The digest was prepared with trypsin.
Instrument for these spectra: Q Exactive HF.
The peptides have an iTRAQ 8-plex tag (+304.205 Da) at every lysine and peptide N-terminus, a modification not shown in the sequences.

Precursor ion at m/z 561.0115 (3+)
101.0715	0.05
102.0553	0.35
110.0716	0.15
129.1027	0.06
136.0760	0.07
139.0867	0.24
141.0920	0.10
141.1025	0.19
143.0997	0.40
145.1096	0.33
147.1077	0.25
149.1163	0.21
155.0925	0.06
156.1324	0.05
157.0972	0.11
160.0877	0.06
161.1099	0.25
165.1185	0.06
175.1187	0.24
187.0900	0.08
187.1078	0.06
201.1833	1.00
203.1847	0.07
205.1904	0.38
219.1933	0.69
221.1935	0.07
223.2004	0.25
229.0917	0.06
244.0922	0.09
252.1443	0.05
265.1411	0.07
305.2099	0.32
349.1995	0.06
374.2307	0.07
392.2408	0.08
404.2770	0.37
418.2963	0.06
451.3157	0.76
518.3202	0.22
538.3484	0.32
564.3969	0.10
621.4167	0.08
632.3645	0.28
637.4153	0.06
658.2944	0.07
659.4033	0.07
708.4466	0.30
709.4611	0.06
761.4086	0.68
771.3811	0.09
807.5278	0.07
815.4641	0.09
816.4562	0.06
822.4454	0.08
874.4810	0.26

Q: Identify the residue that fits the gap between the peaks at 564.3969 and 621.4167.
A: The spacing of 57.0198 matches glycine (G), whose residue mass is 57.0215.

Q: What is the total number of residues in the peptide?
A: Length: 10 residues.

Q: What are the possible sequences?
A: VNNEIVSGLK - highly likely

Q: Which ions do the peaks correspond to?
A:
451.3157,y1
761.4086,b4
404.2770,b1
102.0553,immonium E
305.2099,intact tag
708.4466,y4
632.3645,b3
874.4810,b5
518.3202,b2
564.3969,y2
621.4167,y3
807.5278,y5

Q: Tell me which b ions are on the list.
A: b1, b2, b3, b4 and b5.

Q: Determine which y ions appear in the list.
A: y1, y2, y3, y4 and y5.

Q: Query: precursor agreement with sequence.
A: m/z (calc) = 561.0083; error = +5.7 ppm.

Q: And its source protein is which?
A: Rho GDP-dissociation inhibitor 1 (ARHGDIA, A0A3Q1EYY4), residues 117 to 126.